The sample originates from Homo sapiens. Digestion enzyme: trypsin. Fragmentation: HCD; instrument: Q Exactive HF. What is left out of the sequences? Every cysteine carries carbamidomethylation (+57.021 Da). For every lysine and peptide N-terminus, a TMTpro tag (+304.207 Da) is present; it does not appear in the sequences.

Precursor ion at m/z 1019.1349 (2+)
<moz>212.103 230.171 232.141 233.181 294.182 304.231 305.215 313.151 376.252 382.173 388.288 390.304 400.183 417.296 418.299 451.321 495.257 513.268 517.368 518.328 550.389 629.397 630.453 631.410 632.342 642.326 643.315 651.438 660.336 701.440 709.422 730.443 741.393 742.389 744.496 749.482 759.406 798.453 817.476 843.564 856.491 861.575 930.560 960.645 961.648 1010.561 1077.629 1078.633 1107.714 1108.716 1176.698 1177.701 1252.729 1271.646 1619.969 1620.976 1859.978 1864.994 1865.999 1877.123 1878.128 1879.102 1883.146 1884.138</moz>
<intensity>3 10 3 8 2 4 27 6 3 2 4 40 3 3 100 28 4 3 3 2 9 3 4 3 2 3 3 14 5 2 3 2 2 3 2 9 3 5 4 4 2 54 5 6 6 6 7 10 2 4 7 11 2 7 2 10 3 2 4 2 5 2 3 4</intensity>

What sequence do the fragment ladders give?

The precursor appears at m/z 1019.1349 with charge 2+; its neutral mass is 2036.255 Da.

Stepping through the y ions from the C-terminus, beginning from water plus a proton (19.018):
y1 451.321: +432.303 = K(+304.21)
y2 550.389: +99.068 = V
y3 651.438: +101.049 = T
y5 861.575: +210.137 = a gap that may be L/I + P (this step gives no order)
y6 960.645: +99.070 = V
y7 1107.714: +147.069 = F
y ion 1619.969: +512.255 = a gap that this step does not resolve
Gap between the last y ion and the whole peptide (MH+): 417.29 = L/I with the terminal +304.21

The b series goes from the N-terminus, and its starting value is a proton (1.007):
b1 418.299: +417.292 = L/I with the terminal +304.21
b3 629.397: +211.098 = a gap that may be N + P (this step gives no order)
b4 730.443: +101.046 = T
b5 817.476: +87.033 = S
b6 930.560: +113.084 = L/I
b7 1077.629: +147.069 = F
b8 1176.698: +99.069 = V

That gives L(211.098 Da)TSLFV(210.137 Da)TVK; these steps do not settle the rest. L = Leu or Ile.

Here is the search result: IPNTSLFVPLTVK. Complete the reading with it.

The gap of 211.098 is PN, calculated 211.096.
The gap of 210.137 is PL, calculated 210.137.
Total: 2036.253 Da calculated, 2036.255 Da from the precursor.

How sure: high, 99%
What each peak is: 212.103 (internal-PN) | 305.215 (tag ion) | 313.151 (internal-PNT) | 390.304 (a1) | 400.183 (internal-PNTS) | 418.299 (b1) | 451.321 (y1) | 513.268 (internal-PNTSL) | 550.389 (y2) | 629.397 (b3) | 651.438 (y3) | 660.336 (internal-PNTSLF) | 730.443 (b4) | 817.476 (b5) | 843.564 (y5-H2O) | 861.575 (y5) | 930.560 (b6) | 960.645 (y6) | 961.648 (y6 M+1) | 1077.629 (b7) | 1107.714 (y7) | 1176.698 (b8) | 1619.969 (y12)